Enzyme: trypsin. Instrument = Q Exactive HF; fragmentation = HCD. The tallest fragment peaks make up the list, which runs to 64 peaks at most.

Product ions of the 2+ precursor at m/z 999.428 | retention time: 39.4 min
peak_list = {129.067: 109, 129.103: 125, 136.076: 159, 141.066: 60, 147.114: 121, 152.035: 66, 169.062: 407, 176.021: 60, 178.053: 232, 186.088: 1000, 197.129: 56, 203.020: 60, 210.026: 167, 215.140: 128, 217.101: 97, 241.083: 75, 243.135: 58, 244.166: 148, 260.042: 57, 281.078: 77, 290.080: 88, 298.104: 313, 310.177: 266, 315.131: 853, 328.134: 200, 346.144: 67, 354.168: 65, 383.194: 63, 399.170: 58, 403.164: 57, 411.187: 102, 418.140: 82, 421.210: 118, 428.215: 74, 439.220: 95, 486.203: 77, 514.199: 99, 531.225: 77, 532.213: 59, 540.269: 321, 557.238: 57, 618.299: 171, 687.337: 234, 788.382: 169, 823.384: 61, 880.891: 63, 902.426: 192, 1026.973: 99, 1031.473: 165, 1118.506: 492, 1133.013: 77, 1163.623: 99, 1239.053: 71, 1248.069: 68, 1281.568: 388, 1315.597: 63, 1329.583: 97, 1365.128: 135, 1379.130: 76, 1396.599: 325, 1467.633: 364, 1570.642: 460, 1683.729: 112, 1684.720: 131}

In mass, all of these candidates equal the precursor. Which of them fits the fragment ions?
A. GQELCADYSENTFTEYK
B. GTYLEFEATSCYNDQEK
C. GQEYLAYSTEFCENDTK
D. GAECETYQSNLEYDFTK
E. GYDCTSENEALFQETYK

GQELCADYSENTFTEYK, candidate A. Number of matched b and y ions: 18 for A, 1 for B, 4 for C, 2 for D and 3 for E.

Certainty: secure
Marked peaks:
186.088	b2
315.131	b3
1118.506	y9
1570.642	y13
169.062	b2-NH3
1281.568	y10
1467.633	y12
1396.599	y11
540.269	y4
298.104	b3-NH3
310.177	y2
687.337	y5
328.134	internal ELC-H2O
902.426	y7
788.382	y6
1031.473	y8
136.076	immonium Y
1684.720	y14 isotope
215.140	internal EL-CO
129.103	y1-H2O
147.114	y1
421.210	y3-H2O
1683.729	y14
411.187	b4-NH3
514.199	b5-NH3
217.101	internal LC
439.220	y3
290.080	internal CAD
531.225	b5
428.215	b4
346.144	internal ELC
243.135	internal EL
403.164	internal LCAD